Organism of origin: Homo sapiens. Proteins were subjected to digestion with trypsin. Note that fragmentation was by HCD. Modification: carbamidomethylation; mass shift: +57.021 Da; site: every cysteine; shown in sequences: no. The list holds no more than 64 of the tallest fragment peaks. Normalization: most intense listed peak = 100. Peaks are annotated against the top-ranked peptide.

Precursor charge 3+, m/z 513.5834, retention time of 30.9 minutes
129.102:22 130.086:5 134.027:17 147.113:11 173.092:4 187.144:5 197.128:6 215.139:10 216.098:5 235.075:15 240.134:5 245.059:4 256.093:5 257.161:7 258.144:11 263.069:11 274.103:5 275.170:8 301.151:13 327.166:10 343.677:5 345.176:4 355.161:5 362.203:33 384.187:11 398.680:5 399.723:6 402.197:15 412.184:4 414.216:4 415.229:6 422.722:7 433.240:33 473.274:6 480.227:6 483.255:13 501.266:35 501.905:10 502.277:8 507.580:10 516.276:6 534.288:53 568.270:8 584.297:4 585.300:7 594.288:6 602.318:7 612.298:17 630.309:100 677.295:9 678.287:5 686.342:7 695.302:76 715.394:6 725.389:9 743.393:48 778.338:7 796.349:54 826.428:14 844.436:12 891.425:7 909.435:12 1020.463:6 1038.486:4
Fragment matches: b6 (630.309); y6 (695.302); y7 (796.349); b7 (743.393); b5 (501.266); y1-H2O (129.102); b6-H2O (612.298); b4 (402.197); b8-H2O (826.428); b5-H2O (483.255); b3 (301.151); y8 (909.435); b8 (844.436); b4-H2O (384.187); y2-H2O (258.144); y1 (147.113); internal LT (215.139); precursor-H2O³⁺ (507.580); y6-H2O (677.295); b7-H2O (725.389); b8²⁺ (422.722); a6 (602.318); y8-H2O (891.425); y7-H2O (778.338); a7 (715.394); y9-H2O (1020.463); internal LT-H2O (197.128); a5 (473.274); y1-NH3 (130.086); y7²⁺ (398.680); internal GDT (274.103); internal LT-CO (187.144); internal GDT-H2O (256.093); y3-H2O²⁺ (173.092); y3-H2O (345.176)
Likeliest peptide: KGDTVELTCTASQ(deam)K [0.95]; alternatively KGDTVELTCTASQK isolated at M+1 [0.05]
Chemical formula: C62H107N17O26S; Calculated mass: 1537.7294 Da; Mass error: -0.7 ppm; Backbone bonds with an ion: 7 of 13; Protein: T-cell surface glycoprotein CD4 (CD4, P01730); Location: 33-46; Organism: Homo sapiens; Residues the ladder does not order: K1-D3, C9-Q13